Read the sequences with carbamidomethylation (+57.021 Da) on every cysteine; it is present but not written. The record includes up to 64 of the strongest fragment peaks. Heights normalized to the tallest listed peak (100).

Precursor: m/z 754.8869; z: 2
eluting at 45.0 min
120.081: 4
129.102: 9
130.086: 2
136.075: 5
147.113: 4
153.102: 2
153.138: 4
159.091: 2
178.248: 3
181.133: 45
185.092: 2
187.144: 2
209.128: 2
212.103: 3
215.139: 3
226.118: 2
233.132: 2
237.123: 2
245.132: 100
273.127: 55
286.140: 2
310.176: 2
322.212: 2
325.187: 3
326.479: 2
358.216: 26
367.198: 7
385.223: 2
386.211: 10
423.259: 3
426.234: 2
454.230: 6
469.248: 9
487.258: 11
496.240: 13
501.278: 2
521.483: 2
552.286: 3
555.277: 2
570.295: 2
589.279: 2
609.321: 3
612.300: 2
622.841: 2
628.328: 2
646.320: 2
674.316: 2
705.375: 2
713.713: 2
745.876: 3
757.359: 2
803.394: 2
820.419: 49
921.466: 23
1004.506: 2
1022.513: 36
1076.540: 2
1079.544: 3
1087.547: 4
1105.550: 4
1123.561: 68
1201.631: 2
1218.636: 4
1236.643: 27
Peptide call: [Formyl]-MILTTTPNIEGYK
Confidence: 80%
Other candidates: something else, probability 20%
Measured neutral mass: 1507.759 Da
Matched peaks: 129.102: y1-H2O, 130.086: y1-NH3, 136.075: Y immonium, 147.113: y1, 187.144: LT-CO internal, 212.103: PN internal, 215.139: LT internal, 245.132: a2, 273.127: b2, 310.176: y2, 325.187: PNI internal, 358.216: a3, 367.198: y3, 386.211: b3, 426.234: TPNI internal, 454.230: PNIE internal, 469.248: b4-H2O, 487.258: b4, 496.240: y4, 570.295: b5-H2O, 609.321: y5, 674.316: PNIEGY internal, 745.876: precursor-H2O 2+, 803.394: y7-NH3, 820.419: y7, 921.466: y8, 1004.506: y9-H2O, 1022.513: y9, 1105.550: y10-H2O, 1123.561: y10, 1218.636: y11-H2O, 1236.643: y11

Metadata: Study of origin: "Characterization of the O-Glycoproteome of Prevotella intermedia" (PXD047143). Organism: Prevotella intermedia ATCC 25611 = DSM 20706. Conditions of this sample: strain: ATCC 25611. Digest: trypsin. For these measurements the instrument was Orbitrap Fusion Lumos.